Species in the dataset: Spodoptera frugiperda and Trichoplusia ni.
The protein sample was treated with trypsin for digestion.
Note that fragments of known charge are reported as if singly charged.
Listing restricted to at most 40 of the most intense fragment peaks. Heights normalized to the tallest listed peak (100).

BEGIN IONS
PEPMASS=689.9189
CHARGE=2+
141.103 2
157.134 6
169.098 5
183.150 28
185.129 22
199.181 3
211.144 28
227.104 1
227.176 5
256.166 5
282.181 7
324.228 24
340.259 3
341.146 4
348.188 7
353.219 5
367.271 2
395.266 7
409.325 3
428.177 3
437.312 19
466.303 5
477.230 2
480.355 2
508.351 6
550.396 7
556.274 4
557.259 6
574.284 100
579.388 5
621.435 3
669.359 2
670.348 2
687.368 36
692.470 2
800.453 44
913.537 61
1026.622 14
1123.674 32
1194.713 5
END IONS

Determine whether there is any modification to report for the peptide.
No.

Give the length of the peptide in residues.
13 amino acid residues.

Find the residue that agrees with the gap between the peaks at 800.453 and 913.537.
The interval measures 113.084 and matches leucine or isoleucine (L/I), residue mass 113.084.

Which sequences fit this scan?
LAAPIIIIPENSK
Conf.: 99%

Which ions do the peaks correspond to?
mz,ion
348.188,y3
477.230,y4
574.284,y5
687.368,y6
800.453,y7
913.537,y8
1026.622,y9
1123.674,y10
1194.713,y11
185.129,b2
256.166,b3
353.219,b4
466.303,b5
579.388,b6
692.470,b7
556.274,y5-H2O
557.259,y5-NH3
669.359,y6-H2O
670.348,y6-NH3
157.134,a2
141.103,internal AP-CO
169.098,internal AP
183.150,internal PI-CO
199.181,internal II-CO
211.144,internal PI
227.104,internal PE
227.176,internal II
282.181,internal API
324.228,internal PII
340.259,internal III
341.146,internal PEN
395.266,internal APII
428.177,internal PENS
437.312,internal PIII
550.396,internal PIIII

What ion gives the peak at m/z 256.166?
The annotation at m/z 256.166 is b3, which stands for the first 3 residues (LAA), charge 1+.

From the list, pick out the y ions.
y3, y4, y5, y6, y7, y8, y9, y10 and y11.